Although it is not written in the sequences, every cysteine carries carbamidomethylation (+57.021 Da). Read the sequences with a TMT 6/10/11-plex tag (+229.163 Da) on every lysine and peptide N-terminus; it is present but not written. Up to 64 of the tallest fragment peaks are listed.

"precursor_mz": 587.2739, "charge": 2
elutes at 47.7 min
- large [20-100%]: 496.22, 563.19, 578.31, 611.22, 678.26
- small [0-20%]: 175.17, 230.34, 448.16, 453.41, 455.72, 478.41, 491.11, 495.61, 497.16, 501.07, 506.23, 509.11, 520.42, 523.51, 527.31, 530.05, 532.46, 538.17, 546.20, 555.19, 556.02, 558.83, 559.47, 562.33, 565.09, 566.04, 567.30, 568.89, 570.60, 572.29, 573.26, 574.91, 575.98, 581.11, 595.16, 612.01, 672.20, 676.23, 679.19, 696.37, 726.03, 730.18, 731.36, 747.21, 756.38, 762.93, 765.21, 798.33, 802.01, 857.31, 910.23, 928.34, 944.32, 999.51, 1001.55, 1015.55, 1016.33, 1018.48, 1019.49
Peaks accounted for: 496.22 is y4, 678.26 is b4, 563.19 is b3, 611.22 is y5, 578.31 is parent-H2O(2+), 999.51 is b7, 928.34 is b6, 765.21 is b5, 679.19 is b4+i, 747.21 is b5-H2O, 497.16 is y4+i, 448.16 is b2, 857.31 is y7, 175.17 is y1
Ranked matches:
#1 SMDDSYAR | 99%
Elemental formula: C45[13C]4H77N12[15N]O18S
Monoisotopic mass: 1172.5335 Da
Precursor mass error: -0.2 ppm
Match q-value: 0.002
Protein match: Narbonolide/10-deoxymethynolide synthase PikA1 (PAPYR_8948, A0ABQ8U9J5)
Location: 10359-10366
Taxon: Paratrimastix pyriformis
Neutral mass: 1172.533 Da
Residues whose order the peaks leave open: none

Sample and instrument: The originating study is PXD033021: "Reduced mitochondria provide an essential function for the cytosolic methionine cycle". Organism: Paratrimastix pyriformis. Sample conditions: material: cells; tmt channels: differential centrifugation subcellular fractions (LOPIT). The peptides result from digestion with trypsin. Instrument used: Orbitrap Fusion. Fragmentation used: CID. Fragment tolerance: 0.5 m/z.